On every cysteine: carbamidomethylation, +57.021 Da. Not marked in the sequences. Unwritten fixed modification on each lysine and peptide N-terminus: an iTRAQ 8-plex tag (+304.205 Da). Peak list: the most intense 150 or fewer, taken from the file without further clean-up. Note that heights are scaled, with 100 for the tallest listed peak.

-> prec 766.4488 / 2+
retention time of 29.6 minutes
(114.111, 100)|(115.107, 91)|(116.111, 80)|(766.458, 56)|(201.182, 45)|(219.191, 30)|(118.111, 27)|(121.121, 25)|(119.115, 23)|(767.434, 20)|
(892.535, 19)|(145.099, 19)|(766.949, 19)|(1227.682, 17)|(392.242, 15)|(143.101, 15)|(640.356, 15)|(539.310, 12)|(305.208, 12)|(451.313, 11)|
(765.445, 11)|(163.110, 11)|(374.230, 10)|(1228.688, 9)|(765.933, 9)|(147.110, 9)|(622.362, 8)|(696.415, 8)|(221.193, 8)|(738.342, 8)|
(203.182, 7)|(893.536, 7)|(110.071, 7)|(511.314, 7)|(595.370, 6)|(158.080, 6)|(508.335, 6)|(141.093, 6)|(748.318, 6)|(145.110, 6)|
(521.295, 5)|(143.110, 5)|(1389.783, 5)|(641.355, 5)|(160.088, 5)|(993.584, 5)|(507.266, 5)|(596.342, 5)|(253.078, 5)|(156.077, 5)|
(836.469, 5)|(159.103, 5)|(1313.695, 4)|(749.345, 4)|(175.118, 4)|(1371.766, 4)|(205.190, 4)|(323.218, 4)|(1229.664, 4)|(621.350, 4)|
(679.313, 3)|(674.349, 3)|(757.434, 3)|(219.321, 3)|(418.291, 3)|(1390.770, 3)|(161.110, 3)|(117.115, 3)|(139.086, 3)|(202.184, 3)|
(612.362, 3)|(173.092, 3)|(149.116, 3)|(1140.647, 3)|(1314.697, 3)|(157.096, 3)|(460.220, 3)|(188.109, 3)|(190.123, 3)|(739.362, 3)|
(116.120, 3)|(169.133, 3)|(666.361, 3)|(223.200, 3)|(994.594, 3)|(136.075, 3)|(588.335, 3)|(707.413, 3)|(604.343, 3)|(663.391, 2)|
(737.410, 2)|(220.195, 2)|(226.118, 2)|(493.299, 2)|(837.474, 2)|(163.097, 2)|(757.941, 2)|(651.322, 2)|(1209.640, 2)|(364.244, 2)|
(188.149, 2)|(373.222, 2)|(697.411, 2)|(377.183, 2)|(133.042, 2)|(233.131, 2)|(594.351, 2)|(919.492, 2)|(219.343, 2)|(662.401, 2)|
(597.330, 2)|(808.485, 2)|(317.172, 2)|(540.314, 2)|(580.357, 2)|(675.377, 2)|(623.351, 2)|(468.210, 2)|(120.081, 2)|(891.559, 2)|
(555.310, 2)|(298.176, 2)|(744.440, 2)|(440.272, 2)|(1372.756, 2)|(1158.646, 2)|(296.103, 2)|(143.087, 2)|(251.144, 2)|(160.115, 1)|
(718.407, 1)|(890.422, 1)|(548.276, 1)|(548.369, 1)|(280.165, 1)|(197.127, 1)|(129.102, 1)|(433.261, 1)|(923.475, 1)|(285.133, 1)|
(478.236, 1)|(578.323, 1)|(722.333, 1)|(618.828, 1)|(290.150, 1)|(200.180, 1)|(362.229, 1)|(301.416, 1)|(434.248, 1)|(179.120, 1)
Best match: SFTPVTSGK [confident]
Formula: C55[13C]14H114N16[15N]2O20 | Precursor error: -2.4 ppm | Intensity explained: 48% | Backbone bonds with an ion: 8 of 8 | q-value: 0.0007 | Organism: Penaeus vannamei | Measured neutral mass: 1530.883 Da | Cleavage: one end was not made by the enzyme | Order not fixed by the main ion series: none
Annotated peaks: 114.111: reporter ion; 115.107: reporter ion; 116.111: reporter ion; 116.120: reporter ion; 117.115: reporter ion; 118.111: reporter ion; 119.115: reporter ion; 121.121: reporter ion; 280.165: internal-TPV-H2O; 298.176: internal-TPV; 305.208: cleaved tag; 364.244: a1+; 392.242: b1+; 451.313: y1+; 508.335: y2+; 511.314: a2+; 521.295: b2-H2O+; 539.310: b2+; 540.314: b2+ iso1; 595.370: y3+; 612.362: a3+; 640.356: b3+; 641.355: b3+ iso1; 696.415: y4+; 737.410: b4+; 757.434: prec-H2O++; 757.941: prec-H2O++ iso1; 808.485: a5+; 836.469: b5+; 837.474: b5+ iso1; 892.535: y6+; 893.536: y6+ iso1; 993.584: y7+; 994.594: y7+ iso1; 1140.647: y8+

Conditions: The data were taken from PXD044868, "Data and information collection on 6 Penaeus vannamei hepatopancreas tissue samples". The sample analysed here came from Penaeus vannamei. The digesting enzyme was trypsin. Acquired on Q Exactive HF.